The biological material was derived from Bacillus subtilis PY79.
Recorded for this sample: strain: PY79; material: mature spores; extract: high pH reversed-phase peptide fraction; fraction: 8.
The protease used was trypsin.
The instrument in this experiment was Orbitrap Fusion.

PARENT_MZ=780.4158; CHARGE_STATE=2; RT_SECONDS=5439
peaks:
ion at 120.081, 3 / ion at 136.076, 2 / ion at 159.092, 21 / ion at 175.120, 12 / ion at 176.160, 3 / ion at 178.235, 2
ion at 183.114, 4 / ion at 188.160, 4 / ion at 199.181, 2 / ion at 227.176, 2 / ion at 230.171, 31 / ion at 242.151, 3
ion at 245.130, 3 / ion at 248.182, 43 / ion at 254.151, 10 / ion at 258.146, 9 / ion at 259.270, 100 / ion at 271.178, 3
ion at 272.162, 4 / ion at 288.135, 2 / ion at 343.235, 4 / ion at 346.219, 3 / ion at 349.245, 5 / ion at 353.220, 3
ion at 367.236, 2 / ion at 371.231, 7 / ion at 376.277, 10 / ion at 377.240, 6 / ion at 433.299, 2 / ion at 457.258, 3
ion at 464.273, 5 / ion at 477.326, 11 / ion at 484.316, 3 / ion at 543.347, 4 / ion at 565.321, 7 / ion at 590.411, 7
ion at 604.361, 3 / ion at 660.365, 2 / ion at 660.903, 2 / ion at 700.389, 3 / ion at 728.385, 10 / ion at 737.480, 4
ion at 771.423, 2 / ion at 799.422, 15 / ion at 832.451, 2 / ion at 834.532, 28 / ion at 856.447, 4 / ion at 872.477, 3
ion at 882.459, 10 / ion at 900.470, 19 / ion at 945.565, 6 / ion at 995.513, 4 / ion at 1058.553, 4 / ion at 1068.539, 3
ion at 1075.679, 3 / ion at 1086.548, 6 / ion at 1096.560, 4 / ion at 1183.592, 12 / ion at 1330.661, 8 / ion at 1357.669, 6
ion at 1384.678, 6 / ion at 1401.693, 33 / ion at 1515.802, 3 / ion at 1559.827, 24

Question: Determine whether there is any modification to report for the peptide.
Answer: Yes (a TMT 6/10/11-plex tag on the N-terminus).

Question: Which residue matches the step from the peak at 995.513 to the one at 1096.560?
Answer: For a gap of 101.047, the match is threonine (T), with residue mass 101.048.

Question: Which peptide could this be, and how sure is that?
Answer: (+229.16)-FSTYATWWIR
Probability: 0.99
Not ruled out: n/a

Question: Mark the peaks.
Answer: [(230.171, "whole tag"), (1559.827, "precursor"), (159.092, "W immonium"), (900.470, "b6"), (799.422, "b5"), (1183.592, "y9"), (175.120, "y1"), (728.385, "b4"), (882.459, "b6-H2O"), (565.321, "b3"), (377.240, "b1"), (1086.548, "b7"), (464.273, "b2"), (349.245, "a1"), (1058.553, "a7"), (995.513, "y7"), (1096.560, "y8"), (1068.539, "b7-H2O"), (872.477, "a6"), (271.178, "y2-NH3"), (457.258, "y3-NH3"), (700.389, "a4"), (120.081, "F immonium"), (136.076, "Y immonium"), (660.365, "y4"), (771.423, "a5"), (832.451, "y6")]

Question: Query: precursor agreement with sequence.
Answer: Error +2.2 ppm vs. calculated m/z 780.4140.

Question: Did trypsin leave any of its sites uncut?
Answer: The peptide contains none.